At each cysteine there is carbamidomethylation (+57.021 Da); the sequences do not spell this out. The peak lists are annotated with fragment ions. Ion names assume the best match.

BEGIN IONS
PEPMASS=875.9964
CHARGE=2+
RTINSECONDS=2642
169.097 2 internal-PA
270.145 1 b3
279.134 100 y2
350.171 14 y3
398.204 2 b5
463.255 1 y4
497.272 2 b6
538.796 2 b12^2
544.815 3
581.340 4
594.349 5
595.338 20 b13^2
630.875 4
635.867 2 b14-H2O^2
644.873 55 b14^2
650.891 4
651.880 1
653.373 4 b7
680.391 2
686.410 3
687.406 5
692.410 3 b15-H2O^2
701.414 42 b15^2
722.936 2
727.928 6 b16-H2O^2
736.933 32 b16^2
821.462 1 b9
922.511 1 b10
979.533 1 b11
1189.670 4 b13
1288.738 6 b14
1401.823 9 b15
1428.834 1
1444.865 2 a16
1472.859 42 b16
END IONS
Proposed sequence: TPAGAVRPATGPIVLAPY
Confidence in the match: 99%
Modified residues: none
Mass error: +0.3 ppm
Residues the ladder does not order: T1-A3, G4-A5, P8-A9, P17-Y18

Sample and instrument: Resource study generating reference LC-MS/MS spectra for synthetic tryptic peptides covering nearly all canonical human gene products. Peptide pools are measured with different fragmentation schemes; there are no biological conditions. Sample details: run type: standard. How were the ions fragmented? By HCD. No biological sample was used; the peptides were synthesised.